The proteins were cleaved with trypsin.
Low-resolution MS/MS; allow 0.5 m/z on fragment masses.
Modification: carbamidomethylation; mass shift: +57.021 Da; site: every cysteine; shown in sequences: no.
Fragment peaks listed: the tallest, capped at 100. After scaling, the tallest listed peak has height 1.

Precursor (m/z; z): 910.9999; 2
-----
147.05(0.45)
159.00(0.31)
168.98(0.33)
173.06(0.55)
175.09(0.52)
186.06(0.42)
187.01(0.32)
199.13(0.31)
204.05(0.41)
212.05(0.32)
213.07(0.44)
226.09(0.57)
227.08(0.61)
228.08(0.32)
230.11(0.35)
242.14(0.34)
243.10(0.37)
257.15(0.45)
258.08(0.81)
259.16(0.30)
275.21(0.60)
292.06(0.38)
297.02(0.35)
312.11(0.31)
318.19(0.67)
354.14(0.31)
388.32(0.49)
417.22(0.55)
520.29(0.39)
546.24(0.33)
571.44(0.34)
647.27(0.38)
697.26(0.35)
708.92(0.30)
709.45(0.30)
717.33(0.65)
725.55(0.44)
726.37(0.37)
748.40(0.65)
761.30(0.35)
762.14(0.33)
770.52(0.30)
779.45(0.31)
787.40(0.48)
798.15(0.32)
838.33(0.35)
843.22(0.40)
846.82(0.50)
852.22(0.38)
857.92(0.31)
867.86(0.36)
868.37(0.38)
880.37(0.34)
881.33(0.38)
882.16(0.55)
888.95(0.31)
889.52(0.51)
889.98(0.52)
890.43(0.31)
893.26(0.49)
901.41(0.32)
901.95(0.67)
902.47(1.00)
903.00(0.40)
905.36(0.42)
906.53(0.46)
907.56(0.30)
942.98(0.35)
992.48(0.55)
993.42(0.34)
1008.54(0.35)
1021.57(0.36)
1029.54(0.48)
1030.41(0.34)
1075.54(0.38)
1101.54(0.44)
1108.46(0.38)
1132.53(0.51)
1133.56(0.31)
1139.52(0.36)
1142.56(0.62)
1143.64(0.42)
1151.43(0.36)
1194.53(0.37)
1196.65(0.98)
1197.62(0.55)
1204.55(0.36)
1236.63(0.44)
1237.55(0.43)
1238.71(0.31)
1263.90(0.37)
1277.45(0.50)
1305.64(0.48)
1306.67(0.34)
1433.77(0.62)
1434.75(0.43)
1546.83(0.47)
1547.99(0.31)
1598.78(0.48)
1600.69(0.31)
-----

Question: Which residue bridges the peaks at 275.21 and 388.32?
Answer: The peaks are 113.11 apart, matching leucine or isoleucine (L/I) with residue mass 113.08.

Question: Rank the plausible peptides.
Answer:
1. LIERCDLEIYQLKK (99%)

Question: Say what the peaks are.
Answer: 147.05 [y1], 199.13 [a2], 227.08 [b2], 257.15 [y2-H2O], 275.21 [y2], 388.32 [y3], 787.40 [b6], 798.15 [y12++], 901.95 [precursor-H2O++], 1029.54 [b8], 1030.41 [b8 M+1], 1142.56 [b9], 1143.64 [b9 M+1], 1305.64 [b10], 1306.67 [b10 M+1], 1433.77 [b11], 1434.75 [b11 M+1], 1546.83 [b12], 1547.99 [b12 M+1]